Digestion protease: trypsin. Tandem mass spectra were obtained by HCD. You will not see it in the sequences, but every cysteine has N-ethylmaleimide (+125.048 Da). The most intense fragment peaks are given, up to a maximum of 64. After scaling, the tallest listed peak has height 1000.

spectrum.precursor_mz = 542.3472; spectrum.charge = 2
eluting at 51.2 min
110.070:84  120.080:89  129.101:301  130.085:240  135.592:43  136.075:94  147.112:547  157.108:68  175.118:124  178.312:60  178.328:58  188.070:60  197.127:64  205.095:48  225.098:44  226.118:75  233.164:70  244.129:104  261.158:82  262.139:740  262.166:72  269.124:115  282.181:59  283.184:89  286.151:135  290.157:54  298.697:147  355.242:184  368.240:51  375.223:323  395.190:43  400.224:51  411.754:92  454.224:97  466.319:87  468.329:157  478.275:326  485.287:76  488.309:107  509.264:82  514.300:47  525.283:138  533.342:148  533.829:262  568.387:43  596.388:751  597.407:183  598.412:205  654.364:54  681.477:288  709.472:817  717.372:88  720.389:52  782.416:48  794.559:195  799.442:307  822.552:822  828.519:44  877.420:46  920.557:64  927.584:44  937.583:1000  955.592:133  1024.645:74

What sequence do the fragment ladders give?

A neutral mass of 1082.680 Da follows from the precursor at m/z 542.3472 with charge 2+.

With water plus a proton (19.018) as the starting point, the y ladder from the C-terminus reads:
y1 147.112: +128.094 = K
y2 262.139: +115.027 = D
y3 375.223: +113.084 = L/I
y4 488.309: +113.086 = L/I
y? 828.519: +340.210 = an unresolved gap
y? 927.584: +99.065 = V
Intact peptide (MH+) less the final y ion: 156.10 = R

b ions read from the N-terminal end; the starting point is a proton (1.007):
b? 355.242: +354.235 = an unresolved gap
b? 468.329: +113.087 = L/I
b? 596.388: +128.059 = Q
b? 709.472: +113.084 = L/I
b? 822.552: +113.080 = L/I
b? 937.583: +115.031 = D
Last b ion to MH+ minus water: 128.09 = K

From b 355.242, y 828.519 and the neutral mass: 99.07 = V

The sequence assigned to this spectrum is RVVLQILDK, and its computed mass is 1082.681 Da. Telling L from I takes more than these masses.

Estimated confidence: confident, 99%
Peak labels:
| m/z | ion |
|---|---|
| 147.11 | y1 +K |
| 262.14 | y2 +D |
| 375.22 | y3 +L |
| 488.31 | y4 +I |
| 828.52 | y7 +VLQ |
| 927.58 | y8 +V |
| 355.24 | b3 +RVV |
| 468.33 | b4 +L |
| 596.39 | b5 +Q |
| 298.70 | b5++ |
| 709.47 | b6 +I |
| 822.55 | b7 +L |
| 937.58 | b8 +D |
| 129.10 | y1-H2O |
| 130.09 | y1-NH3 |
| 244.13 | y2-H2O |
| 920.56 | b8-NH3 |
| 681.48 | a6 |
| 794.56 | a7 |
| 533.34 | precursor-H2O++ |
| 533.83 | precursor-NH3++ |